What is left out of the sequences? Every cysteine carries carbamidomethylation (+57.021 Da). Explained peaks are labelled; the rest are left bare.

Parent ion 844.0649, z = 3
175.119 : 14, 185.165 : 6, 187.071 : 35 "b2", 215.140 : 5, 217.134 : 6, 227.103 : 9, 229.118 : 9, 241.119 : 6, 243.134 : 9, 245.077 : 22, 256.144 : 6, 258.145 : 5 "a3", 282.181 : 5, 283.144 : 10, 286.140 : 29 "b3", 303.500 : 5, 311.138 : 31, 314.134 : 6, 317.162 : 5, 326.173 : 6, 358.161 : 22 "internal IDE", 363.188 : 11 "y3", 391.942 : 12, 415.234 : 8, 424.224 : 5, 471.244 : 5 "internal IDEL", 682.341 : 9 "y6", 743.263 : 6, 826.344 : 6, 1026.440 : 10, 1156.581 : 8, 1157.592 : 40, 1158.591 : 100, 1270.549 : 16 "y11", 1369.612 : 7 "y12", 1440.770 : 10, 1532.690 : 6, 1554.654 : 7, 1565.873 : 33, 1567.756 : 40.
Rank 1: DAVIDELLEYVDKDN[Deamidated]DGYVSEK, tentative

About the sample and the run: The sample was obtained from Schistosoma mansoni. Conditions of this sample: material: esophageal fragment; time: adult, 45 days after mouse infection. Peptides were generated by digestion with trypsin.